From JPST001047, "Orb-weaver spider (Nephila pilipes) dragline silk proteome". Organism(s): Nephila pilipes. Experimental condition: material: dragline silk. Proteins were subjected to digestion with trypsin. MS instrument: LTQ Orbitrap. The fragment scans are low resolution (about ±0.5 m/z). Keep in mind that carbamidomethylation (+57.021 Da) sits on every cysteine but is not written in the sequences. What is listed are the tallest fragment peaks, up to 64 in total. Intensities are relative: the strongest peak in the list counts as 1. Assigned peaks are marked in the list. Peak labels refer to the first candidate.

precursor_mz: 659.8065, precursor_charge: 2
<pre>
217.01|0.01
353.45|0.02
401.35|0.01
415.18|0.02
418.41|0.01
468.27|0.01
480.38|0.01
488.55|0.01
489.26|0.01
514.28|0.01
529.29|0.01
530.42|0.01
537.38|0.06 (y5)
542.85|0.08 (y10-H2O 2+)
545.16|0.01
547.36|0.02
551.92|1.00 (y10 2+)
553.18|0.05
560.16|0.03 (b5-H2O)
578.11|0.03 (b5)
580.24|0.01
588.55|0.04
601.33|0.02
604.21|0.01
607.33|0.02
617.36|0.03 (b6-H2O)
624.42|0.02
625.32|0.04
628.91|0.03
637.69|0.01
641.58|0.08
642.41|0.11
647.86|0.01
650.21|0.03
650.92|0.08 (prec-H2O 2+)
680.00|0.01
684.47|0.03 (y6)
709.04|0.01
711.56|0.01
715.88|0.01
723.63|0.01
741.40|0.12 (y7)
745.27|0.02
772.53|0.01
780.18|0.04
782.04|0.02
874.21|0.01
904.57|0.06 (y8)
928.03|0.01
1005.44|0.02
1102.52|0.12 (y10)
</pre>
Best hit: SEPTYGFGGTFR 0.99
Calculated monoisotopic mass: 1317.5990 Da | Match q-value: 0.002 | Precursor neutral mass: 1317.598 Da | Residues whose order the peaks leave open: S1-E2, P3-T4, G8-R12